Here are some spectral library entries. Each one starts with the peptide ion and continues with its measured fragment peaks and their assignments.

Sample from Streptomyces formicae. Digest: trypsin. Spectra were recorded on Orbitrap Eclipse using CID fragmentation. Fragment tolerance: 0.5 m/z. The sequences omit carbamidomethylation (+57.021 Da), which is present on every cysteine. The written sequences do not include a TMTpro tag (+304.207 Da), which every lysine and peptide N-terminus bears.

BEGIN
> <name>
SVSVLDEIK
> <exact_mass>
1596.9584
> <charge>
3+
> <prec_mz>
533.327
│ m/z │ I(rel) │ Annotation │
│ 232.10 │ 2 │  │
│ 245.05 │ 5 │  │
│ 282.63 │ 3 │  │
│ 322.15 │ 3 │  │
│ 330.15 │ 2 │  │
│ 339.20 │ 2 │  │
│ 347.27 │ 2 │  │
│ 358.11 │ 3 │  │
│ 388.21 │ 3 │  │
│ 395.72 │ 9 │ b5 2+ or y4-H2O 2+ │
│ 396.23 │ 3 │  │
│ 404.70 │ 3 │ y4 2+ │
│ 411.69 │ 2 │  │
│ 418.32 │ 2 │  │
│ 419.16 │ 2 │  │
│ 420.15 │ 5 │  │
│ 433.16 │ 2 │  │
│ 450.32 │ 5 │  │
│ 451.28 │ 100 │ y1 │
│ 452.22 │ 13 │ y1 M+1 │
│ 453.23 │ 11 │  │
│ 453.74 │ 3 │  │
│ 461.25 │ 3 │ y5 2+ │
│ 476.32 │ 3 │  │
│ 480.74 │ 9 │  │
│ 489.68 │ 4 │  │
│ 490.16 │ 3 │  │
│ 491.29 │ 2 │  │
│ 495.83 │ 2 │  │
│ 497.75 │ 2 │  │
│ 498.32 │ 3 │  │
│ 505.34 │ 7 │  │
│ 508.71 │ 3 │  │
│ 515.29 │ 7 │  │
│ 515.81 │ 4 │  │
│ 516.29 │ 8 │  │
│ 517.22 │ 3 │  │
│ 517.77 │ 57 │ b7 2+ │
│ 518.29 │ 18 │  │
│ 519.31 │ 3 │  │
│ 524.22 │ 9 │  │
│ 524.76 │ 7 │  │
│ 551.25 │ 3 │  │
│ 560.26 │ 6 │  │
│ 560.79 │ 2 │  │
│ 564.40 │ 22 │ y2 │
│ 565.35 │ 7 │  │
│ 566.00 │ 3 │  │
│ 573.83 │ 4 │  │
│ 574.32 │ 92 │ b8 2+ │
│ 574.88 │ 37 │  │
│ 616.47 │ 1 │  │
│ 666.29 │ 2 │  │
│ 676.29 │ 1 │  │
│ 677.40 │ 7 │ b4 │
│ 693.37 │ 3 │ y3 │
│ 744.52 │ 4 │  │
│ 790.50 │ 8 │ b5 │
│ 791.41 │ 2 │  │
│ 808.47 │ 2 │ y4 │
│ 831.54 │ 2 │  │
│ 905.57 │ 3 │ b6 │
│ 1034.53 │ 9 │ b7 │
│ 1035.54 │ 4 │ b7 M+1 │
END
How sure: 0.99